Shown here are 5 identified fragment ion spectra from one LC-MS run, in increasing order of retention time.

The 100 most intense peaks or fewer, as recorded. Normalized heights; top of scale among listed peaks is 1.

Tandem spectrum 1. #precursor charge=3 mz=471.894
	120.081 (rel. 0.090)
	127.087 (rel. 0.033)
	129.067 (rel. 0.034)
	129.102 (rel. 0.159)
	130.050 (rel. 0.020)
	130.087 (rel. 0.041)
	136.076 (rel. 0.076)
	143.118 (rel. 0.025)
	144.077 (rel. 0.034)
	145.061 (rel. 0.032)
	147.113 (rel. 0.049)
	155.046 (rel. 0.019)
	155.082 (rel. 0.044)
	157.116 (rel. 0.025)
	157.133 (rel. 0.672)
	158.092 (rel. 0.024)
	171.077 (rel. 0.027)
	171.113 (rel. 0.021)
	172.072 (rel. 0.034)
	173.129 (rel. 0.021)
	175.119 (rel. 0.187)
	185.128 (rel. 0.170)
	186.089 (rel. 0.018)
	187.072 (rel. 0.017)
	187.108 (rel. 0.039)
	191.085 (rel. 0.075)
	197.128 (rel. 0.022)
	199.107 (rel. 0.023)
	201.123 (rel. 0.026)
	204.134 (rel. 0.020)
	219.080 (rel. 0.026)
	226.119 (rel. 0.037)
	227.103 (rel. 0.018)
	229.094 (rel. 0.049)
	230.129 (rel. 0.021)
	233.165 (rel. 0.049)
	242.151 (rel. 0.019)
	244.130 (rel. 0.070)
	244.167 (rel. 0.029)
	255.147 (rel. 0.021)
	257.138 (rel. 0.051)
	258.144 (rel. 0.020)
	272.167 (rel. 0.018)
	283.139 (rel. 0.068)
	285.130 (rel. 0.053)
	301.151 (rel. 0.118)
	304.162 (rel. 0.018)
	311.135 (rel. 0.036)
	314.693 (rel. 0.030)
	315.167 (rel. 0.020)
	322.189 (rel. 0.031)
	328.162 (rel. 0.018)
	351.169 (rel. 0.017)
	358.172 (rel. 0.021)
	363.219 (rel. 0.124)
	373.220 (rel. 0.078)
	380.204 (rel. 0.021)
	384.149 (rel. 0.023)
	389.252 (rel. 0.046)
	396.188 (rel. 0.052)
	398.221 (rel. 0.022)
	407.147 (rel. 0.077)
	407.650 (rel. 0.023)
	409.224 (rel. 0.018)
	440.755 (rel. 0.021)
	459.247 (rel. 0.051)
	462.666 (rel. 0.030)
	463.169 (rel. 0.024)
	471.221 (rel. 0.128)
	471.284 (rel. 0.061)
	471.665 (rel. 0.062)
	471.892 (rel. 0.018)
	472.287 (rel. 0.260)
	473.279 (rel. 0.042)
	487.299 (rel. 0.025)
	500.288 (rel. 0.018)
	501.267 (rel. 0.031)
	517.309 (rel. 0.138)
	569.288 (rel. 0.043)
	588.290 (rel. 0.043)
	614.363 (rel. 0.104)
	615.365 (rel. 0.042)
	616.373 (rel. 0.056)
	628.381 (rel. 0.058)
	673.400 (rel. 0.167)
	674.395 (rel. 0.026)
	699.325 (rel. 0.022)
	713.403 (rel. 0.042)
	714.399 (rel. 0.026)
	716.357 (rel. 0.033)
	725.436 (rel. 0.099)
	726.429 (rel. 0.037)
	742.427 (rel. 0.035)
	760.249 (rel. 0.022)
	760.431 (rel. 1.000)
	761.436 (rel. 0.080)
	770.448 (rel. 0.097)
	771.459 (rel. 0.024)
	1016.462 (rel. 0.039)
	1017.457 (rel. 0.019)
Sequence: HFIGNEQEHFR
Confidence in the match: 0.90
Chemical formula: C63H88N20O18
Monoisotopic mass: 1412.6585 Da
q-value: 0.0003
Fragment matches: imm F at 120.08, y1-17 at 158.09, y1 at 175.12, y3(2+) at 230.13, a2 at 257.14, a2 iso1 at 258.14, b2 at 285.13, y2 at 322.19, b3-18 at 380.20, b3 at 398.22, y3 at 459.25, precursor(3+) at 471.89, b5 at 569.29, y4 at 588.29, y5-17 at 699.33, y5 at 716.36, y8 at 1016.46, y8 iso1 at 1017.46

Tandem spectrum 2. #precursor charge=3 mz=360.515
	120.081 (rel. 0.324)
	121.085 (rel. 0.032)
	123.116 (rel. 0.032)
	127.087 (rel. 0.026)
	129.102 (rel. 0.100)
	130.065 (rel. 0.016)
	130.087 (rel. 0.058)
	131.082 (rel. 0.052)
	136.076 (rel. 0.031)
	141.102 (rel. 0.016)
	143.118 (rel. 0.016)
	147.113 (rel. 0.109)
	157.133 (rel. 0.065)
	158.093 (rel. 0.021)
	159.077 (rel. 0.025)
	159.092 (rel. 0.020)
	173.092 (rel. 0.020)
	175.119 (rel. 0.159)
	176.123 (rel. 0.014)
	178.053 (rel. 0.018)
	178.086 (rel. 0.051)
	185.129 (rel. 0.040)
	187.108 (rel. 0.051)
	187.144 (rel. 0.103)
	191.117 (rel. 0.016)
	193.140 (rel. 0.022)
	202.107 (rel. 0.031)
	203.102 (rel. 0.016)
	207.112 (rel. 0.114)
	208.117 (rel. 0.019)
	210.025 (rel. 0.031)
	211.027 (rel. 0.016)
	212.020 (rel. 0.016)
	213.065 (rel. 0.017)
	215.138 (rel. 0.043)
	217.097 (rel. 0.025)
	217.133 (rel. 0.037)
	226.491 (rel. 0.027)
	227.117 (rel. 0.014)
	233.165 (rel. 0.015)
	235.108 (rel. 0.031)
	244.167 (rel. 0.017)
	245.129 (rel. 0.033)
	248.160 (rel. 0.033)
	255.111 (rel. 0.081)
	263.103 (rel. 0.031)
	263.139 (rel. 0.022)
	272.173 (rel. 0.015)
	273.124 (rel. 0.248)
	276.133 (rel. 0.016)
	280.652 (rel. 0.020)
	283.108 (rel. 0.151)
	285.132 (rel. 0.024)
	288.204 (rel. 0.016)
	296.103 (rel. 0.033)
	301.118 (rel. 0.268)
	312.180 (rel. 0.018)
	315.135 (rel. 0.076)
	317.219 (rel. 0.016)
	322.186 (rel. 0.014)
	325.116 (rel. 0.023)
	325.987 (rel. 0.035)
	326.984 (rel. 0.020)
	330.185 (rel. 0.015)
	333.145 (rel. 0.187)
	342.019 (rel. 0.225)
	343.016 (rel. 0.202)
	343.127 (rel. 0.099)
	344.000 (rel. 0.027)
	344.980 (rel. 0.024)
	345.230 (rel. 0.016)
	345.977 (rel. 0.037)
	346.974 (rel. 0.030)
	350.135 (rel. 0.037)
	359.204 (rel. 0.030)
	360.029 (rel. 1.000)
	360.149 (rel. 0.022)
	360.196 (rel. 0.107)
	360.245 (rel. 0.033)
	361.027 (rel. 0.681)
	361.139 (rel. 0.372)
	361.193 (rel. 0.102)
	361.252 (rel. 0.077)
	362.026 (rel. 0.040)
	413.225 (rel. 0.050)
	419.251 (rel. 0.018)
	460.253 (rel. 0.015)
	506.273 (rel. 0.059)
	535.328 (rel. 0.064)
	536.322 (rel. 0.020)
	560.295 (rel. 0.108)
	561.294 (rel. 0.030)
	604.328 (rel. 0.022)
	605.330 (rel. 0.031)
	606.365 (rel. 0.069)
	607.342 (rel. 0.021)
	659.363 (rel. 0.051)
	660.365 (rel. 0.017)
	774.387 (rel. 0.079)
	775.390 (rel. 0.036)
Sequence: ASFDVFTHR
Confidence in the match: 0.99
Chemical formula: C49H70N14O14
Monoisotopic mass: 1078.5196 Da
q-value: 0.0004
Fragment matches: imm F at 120.08, imm F iso1 at 121.09, a2 at 131.08, y1-17 at 158.09, b2 at 159.08, y1 at 175.12, y1 iso1 at 176.12, y3(2+) at 207.11, y4(2+) at 280.65, y2 at 312.18, y5(2+) at 330.19, int(SFD) at 350.14, y3 at 413.23, y4 at 560.30, y4 iso1 at 561.29, y5 at 659.36, y5 iso1 at 660.37, y6 at 774.39, y6 iso1 at 775.39

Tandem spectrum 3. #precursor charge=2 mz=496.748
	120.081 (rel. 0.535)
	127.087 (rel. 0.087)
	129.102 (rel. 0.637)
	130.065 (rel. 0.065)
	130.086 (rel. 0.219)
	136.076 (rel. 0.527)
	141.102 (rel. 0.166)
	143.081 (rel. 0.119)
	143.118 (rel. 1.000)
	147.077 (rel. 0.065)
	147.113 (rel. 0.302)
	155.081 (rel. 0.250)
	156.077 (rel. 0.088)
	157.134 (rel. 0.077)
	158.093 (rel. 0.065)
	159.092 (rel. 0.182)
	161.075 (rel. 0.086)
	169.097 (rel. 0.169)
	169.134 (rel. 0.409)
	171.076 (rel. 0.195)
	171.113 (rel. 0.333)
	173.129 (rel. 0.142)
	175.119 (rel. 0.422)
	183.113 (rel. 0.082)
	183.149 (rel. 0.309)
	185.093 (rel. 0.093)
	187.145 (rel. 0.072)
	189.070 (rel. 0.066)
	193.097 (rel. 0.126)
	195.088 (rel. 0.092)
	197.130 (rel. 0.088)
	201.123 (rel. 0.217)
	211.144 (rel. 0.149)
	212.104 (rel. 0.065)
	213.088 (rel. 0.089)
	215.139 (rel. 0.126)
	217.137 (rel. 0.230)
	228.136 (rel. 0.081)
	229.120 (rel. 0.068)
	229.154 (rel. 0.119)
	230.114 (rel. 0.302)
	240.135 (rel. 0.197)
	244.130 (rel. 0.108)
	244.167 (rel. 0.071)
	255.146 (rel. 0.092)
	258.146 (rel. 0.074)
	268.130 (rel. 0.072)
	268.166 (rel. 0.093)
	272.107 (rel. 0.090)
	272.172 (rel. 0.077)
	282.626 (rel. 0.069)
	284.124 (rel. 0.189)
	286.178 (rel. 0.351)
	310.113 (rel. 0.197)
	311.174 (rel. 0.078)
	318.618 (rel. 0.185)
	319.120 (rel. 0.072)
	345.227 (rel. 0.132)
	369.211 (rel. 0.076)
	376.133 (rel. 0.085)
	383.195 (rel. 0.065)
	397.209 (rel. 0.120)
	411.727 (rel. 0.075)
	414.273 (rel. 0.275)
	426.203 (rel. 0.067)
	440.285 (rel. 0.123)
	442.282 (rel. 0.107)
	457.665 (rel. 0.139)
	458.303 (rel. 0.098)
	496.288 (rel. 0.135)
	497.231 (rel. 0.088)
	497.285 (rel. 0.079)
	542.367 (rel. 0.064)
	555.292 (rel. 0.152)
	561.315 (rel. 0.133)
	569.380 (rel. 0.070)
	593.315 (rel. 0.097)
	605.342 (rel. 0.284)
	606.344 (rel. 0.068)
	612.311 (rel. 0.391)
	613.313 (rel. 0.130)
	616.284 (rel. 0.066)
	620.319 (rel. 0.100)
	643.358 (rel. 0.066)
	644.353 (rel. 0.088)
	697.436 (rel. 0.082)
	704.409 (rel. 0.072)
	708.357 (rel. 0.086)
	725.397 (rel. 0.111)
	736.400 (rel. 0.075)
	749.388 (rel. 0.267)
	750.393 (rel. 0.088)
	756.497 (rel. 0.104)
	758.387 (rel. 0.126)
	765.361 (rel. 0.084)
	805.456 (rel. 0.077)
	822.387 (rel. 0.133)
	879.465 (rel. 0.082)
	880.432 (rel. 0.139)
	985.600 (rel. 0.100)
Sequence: GLDNWM[Oxidation]IK
Confidence in the match: 0.99
Chemical formula: C44H69N11O13S
Monoisotopic mass: 991.4797 Da
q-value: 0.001
Fragment matches: y1-18 at 129.10, y1-17 at 130.09, a2 at 143.12, y1 at 147.11, imm W at 159.09, b2 at 171.11, a3 at 258.15, b3-18 at 268.13, y4 at 593.32, y5-64 at 643.36, y6-64 at 758.39, y6 at 822.39

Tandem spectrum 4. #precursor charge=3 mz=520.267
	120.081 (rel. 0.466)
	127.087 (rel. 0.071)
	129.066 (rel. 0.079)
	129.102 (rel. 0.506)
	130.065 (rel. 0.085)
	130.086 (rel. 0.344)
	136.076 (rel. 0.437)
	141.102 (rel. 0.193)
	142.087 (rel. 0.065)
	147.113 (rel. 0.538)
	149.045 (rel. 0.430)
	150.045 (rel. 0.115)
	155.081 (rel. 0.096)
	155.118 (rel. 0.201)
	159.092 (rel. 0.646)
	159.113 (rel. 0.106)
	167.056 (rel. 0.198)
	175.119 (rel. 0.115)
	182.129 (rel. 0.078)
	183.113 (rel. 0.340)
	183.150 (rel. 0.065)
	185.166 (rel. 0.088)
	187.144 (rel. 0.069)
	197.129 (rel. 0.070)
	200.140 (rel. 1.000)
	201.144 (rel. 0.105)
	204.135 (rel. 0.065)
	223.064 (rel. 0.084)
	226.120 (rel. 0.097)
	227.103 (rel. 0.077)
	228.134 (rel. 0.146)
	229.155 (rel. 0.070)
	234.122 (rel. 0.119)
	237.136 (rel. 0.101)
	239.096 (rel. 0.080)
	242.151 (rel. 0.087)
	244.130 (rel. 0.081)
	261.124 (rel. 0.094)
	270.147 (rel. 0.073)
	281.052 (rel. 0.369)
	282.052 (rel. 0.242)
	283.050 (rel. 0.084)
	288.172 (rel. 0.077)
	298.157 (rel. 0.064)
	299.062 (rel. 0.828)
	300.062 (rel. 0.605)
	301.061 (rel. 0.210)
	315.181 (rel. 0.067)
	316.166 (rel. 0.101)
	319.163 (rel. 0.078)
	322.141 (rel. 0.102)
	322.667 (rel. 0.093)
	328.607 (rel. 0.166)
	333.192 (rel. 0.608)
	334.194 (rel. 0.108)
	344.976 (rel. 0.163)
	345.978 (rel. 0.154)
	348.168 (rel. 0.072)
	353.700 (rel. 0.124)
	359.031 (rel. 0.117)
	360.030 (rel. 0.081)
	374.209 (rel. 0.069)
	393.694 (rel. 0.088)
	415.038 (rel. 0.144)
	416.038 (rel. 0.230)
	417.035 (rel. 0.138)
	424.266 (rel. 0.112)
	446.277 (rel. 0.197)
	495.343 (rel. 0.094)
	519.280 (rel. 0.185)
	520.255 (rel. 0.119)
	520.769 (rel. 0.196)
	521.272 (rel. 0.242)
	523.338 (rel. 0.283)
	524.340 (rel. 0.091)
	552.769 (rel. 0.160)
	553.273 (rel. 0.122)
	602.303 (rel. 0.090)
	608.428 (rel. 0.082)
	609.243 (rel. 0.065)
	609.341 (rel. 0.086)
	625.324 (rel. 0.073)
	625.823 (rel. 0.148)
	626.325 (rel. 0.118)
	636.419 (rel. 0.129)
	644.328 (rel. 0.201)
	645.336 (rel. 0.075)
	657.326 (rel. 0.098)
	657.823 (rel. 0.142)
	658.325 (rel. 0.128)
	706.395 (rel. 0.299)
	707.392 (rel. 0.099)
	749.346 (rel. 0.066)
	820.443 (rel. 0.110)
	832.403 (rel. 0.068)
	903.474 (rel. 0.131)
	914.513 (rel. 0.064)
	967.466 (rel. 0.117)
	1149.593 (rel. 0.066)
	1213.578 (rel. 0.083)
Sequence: NLQVHM[Oxidation]NPYLWK
Confidence in the match: 0.99
Chemical formula: C72H107N19O18S
Monoisotopic mass: 1557.7762 Da
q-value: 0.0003
Fragment matches: y1-18 at 129.10, y1-17 at 130.09, imm Y at 136.08, y1 at 147.11, imm W at 159.09, a2 at 200.14, a2 iso1 at 201.14, b2 at 228.13, y2-18 at 315.18, y2-17 at 316.17, y2 at 333.19, y2 iso1 at 334.19, y5(2+) at 353.70, int(PYL) at 374.21, y3 at 446.28, y8-64(2+) at 520.77, y8-64(2+) iso1 at 521.27, y8(2+) at 552.77, y8(2+) iso1 at 553.27, y9(2+) at 602.30, y4 at 609.34, y10-17(2+) at 657.82, y10-17(2+) iso1 at 658.33, y5 at 706.40, y5 iso1 at 707.39, y6 at 820.44, y7-64 at 903.47, y7 at 967.47

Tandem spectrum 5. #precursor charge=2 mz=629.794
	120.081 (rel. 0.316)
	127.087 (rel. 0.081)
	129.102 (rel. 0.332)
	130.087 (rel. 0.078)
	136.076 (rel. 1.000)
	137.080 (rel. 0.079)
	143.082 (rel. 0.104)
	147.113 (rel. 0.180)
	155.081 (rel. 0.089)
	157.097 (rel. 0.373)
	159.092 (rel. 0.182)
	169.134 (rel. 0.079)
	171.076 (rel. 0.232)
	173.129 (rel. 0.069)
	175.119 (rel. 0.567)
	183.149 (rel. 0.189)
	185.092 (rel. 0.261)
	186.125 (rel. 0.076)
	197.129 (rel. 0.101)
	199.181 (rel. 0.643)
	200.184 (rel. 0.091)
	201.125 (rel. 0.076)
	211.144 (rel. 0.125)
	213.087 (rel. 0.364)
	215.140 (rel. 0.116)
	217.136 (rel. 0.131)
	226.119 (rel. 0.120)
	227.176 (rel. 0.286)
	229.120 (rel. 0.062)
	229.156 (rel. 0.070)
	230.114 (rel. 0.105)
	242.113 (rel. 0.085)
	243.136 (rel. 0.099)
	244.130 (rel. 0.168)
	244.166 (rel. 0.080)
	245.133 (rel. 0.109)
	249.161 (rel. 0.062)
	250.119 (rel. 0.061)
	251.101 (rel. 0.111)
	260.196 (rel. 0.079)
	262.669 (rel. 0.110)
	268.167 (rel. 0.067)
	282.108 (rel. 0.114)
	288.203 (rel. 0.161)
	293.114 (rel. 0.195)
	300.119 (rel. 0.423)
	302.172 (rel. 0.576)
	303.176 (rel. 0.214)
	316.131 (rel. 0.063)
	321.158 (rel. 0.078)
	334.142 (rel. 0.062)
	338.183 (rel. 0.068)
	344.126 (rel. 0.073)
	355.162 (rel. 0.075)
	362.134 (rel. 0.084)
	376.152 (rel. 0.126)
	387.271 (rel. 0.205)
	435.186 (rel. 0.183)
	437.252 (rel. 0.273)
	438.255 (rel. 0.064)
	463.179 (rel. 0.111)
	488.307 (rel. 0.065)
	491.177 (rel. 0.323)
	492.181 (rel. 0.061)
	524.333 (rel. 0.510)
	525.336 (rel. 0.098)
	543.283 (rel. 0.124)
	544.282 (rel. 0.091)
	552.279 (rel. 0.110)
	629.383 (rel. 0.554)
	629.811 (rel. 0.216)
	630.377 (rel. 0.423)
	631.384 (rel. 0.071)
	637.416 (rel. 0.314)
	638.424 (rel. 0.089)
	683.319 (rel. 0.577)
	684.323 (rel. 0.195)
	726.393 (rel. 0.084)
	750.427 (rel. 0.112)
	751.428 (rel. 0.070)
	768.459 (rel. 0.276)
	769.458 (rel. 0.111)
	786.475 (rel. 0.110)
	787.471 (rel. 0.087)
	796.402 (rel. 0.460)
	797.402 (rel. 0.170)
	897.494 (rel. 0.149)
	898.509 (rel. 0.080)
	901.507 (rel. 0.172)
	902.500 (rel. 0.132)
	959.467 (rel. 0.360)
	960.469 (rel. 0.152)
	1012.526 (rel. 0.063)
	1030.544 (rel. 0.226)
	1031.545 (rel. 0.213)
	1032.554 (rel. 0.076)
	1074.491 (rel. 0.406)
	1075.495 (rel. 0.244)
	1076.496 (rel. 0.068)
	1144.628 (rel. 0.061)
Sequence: SPDYIMDVYR
Confidence in the match: 0.99
Chemical formula: C56H83N13O18S
Monoisotopic mass: 1257.5700 Da
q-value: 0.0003
Fragment matches: imm Y at 136.08, imm Y iso1 at 137.08, a2 at 157.10, y1 at 175.12, b2 at 185.09, b3-18 at 282.11, b3 at 300.12, y2-17 at 321.16, y2 at 338.18, int(PDY) at 376.15, a4 at 435.19, y3 at 437.25, y3 iso1 at 438.26, b4 at 463.18, y4 at 552.28, y5 at 683.32, y5 iso1 at 684.32, y6 at 796.40, y6 iso1 at 797.40, y7 at 959.47, y7 iso1 at 960.47, y8 at 1074.49, y8 iso1 at 1075.50, y8 iso2 at 1076.50

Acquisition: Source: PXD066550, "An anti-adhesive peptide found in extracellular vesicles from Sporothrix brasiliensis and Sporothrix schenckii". The sample analysed here came from Sporothrix sp. The digest was prepared with trypsin. The fragmentation method was HCD, and the measurements were made on Orbitrap Exploris 480.